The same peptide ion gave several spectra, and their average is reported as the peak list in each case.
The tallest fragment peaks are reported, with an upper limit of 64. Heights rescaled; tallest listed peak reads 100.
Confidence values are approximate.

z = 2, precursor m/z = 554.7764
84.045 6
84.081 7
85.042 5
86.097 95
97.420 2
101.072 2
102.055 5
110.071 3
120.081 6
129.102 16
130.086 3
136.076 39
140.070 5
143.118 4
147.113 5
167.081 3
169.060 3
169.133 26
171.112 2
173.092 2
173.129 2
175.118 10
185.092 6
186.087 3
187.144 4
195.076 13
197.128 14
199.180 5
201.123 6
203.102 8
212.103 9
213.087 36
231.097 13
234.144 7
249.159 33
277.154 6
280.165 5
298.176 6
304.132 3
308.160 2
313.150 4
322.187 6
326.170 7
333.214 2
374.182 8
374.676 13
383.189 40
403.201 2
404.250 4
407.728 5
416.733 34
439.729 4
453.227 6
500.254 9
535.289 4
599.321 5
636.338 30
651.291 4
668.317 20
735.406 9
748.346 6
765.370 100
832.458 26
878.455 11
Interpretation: ETLPNTMFR [99%]
Formula: C48H77N13O15S | Monoisotopic mass: 1107.5383 Da | Matched intensity: 53% | Bond coverage: 6 of 8
Annotated peaks: 765.370 is y6, 86.097 is imm L/I, 383.189 is y6(2+), 213.087 is b2-18, 668.317 is y5, 374.676 is y6-17(2+), 231.097 is b2, 878.455 is y7, 175.118 is y1, 212.103 is int PN, 374.182 is y6-18(2+), 203.102 is a2, 326.170 is b3-18, 453.227 is y3, 120.081 is imm F, 322.187 is y2, 748.346 is y6-17, 84.045 is imm E-18, 102.055 is a1, 313.150 is int PNT, 439.729 is y7(2+), 651.291 is y5-17

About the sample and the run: Taxonomy: Escherichia coli. Precursors were fragmented using HCD.